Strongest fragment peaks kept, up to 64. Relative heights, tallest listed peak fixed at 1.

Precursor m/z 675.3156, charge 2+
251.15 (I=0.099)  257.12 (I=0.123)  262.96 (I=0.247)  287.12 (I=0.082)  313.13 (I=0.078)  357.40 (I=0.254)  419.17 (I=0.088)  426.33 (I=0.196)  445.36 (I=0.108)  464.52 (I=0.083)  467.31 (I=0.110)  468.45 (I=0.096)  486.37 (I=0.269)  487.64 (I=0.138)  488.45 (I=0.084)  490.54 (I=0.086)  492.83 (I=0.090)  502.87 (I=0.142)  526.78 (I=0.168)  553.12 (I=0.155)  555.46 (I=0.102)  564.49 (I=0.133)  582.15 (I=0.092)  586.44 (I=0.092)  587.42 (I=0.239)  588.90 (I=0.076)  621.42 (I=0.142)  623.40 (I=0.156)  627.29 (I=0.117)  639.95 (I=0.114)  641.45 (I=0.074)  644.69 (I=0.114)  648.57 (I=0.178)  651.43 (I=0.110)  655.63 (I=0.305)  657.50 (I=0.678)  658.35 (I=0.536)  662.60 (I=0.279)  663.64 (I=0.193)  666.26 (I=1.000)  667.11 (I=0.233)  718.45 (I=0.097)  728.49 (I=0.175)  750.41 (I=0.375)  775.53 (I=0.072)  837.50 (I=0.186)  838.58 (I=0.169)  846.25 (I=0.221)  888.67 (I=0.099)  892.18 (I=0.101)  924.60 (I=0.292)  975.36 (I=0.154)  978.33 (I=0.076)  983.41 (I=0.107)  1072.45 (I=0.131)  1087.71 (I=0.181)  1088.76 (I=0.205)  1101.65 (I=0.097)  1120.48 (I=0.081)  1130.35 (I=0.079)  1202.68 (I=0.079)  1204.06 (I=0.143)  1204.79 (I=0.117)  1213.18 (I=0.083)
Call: FDYSSYTEPIK
Match probability: 99%
PTMs: none; Calculated mass: 1348.6187 Da; Precursor mass error: -1.5 ppm; Matched intensity: 31%; Bonds covered: 8 of 10; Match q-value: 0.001; Residues the ladder does not order: P9-K11
Peak assignments:
357.40: y3+
486.37: y4+
587.42: y5+
750.41: y6+
837.50: y7+
924.60: y8+
1087.71: y9+
1202.68: y10+
426.33: b3+
975.36: b8-H2O+
1072.45: b9-H2O+
666.26: precursor-H2O++

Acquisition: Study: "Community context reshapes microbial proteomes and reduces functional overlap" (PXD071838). Pellets sonicated, supernatant proteins enriched with StrataClean beads; SDS-PAGE lanes cut and in-gel digested (pairwise pellets: S-Trap plus basic pH RP fractionation). C18 nanoLC 100 min gradient, CID on LTQ Orbitrap, Orbitrap Velos Pro or Orbitrap Elite. The peptides result from digestion with trypsin. Ion dissociation was performed by CID. The fragment scans are low resolution (about ±0.5 m/z).